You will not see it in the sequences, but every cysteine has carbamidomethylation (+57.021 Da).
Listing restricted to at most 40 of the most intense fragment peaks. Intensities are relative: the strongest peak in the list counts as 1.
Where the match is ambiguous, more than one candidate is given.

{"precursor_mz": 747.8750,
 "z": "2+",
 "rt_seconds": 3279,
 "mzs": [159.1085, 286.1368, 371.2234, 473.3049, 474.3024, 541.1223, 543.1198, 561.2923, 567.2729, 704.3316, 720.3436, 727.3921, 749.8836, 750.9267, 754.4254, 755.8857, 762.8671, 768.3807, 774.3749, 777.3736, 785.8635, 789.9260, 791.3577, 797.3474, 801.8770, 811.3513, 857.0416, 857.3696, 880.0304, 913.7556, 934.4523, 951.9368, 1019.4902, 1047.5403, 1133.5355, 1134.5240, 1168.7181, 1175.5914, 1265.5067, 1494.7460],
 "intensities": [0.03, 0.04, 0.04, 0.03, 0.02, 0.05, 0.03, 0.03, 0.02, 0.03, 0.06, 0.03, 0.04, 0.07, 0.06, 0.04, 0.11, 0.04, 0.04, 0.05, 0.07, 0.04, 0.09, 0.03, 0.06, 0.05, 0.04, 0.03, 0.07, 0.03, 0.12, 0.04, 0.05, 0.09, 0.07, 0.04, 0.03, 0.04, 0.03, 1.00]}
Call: GYVQLEESDVLSR
Reliability: 0.90
Mods: none
Chemical formula: C64H103N17O24
Calculated mass: 1493.7362 Da
Share of listed intensity explained: 45%
Backbone bonds with an ion: 4 of 12
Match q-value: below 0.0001
Observed mass: 1493.735 Da
Stretches of unproven order: G1-V3, E6-D9, V10-R13
Interpreted peaks: y4 at 474.30, b5 at 561.29, y8 at 934.45, y9 at 1047.54, y10 at 1175.59, precursor at 1494.75

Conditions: Sample organism: Cuniculiplasma divulgatum. Cells bead-beaten in ammonium bicarbonate with protease inhibitors; RapiGest denaturation, DTT/iodoacetamide, overnight trypsin digestion; glycophosphorylase B standard spiked; nanoACQUITY UPLC with SYNAPT G2-Si label-free quantification. Sample details: strain: S5 (JCM 30642T); material: cells; medium: modified DSMZ medium 88. Digest: trypsin.